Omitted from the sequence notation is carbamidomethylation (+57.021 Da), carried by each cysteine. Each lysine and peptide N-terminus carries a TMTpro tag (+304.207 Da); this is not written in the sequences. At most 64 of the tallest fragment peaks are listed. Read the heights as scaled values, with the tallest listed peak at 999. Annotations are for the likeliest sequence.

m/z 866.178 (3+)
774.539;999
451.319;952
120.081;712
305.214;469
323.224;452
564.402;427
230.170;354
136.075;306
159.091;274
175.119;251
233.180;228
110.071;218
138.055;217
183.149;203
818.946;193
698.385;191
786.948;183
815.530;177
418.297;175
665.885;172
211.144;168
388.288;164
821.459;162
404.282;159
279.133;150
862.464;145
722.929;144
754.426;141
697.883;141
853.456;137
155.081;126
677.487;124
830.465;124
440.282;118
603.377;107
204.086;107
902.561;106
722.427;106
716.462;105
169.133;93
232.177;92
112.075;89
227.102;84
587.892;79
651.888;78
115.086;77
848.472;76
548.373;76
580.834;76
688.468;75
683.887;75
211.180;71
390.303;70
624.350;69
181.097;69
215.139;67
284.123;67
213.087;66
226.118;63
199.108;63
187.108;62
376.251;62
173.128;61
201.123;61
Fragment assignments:
451.319  y(1) +K
564.402  y(2) +L
677.487  y(3) +L
774.539  y(4) +P
580.834  b(4)++
624.350  b(5)++ +S
697.883  b(6)++ +F
754.426  b(7)++ +I
818.946  b(8)++ +E
862.464  b(9)++ +S
848.472  y(12)-NH3++
853.456  b(9)-H2O++
120.081  Imm-F
305.214  tag ion
698.385  b(6)++ isotope
Call: KM[+15.9949]FESFIESVPLLK (firm)
Mods: oxidation on M2
Formula: C103[13C]21H201N19[15N]6O31S
Theoretical neutral mass: 2595.5168 Da
Explained intensity: 42%
Backbone bonds with an ion: 10 of 13
Taxon: Homo sapiens
Observed mass: 2595.512 Da
Residues the ladder does not order: K1-E4

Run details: This one is from Homo sapiens. Protein cleavage by trypsin. Note that the data were acquired on Orbitrap Exploris 480 with HCD fragmentation.